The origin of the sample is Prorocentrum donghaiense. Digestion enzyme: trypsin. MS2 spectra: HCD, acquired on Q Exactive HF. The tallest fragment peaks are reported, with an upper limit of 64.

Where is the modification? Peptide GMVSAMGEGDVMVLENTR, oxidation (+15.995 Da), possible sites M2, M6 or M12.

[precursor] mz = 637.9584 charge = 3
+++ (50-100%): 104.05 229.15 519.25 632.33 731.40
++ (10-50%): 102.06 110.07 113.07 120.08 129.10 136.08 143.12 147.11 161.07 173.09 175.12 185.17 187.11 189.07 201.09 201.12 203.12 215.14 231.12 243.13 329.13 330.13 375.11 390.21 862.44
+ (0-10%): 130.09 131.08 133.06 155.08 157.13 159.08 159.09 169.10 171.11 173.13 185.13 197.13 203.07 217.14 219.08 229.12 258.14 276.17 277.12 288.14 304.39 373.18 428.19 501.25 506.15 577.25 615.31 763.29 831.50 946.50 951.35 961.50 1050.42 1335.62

The site of modification is M6; the peptide is GMVSAM[+15.9949]GEGDVMVLENTR. M6, not M2, is consistent with b2 at 189.07 and b3 at 288.14. A fit to y7 at 862.44, b10 at 951.35 and y8 at 961.50 is obtained with M6 and not with M12.

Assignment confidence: very high, 99%
Interpreted peaks:
102.06,imm. E
104.05,imm. M
131.08,int(SA-CO)
159.08,int(SA)
161.07,a2
169.10,int(VS-H2O)
175.12,y1
187.11,int(VS)
189.07,b2
203.12,int(MV-CO)
215.14,int(LE-CO)
219.08,int(AM[+15.9949])
231.12,int(MV)
243.13,int(LE)
258.14,int(VSA)
276.17,y2
288.14,b3
373.18,y3-NH3
390.21,y3
428.19,b5-H2O
519.25,y4
615.31,y5-NH3
632.33,y5
731.40,y6
862.44,y7
951.35,b10
961.50,y8
1050.42,b11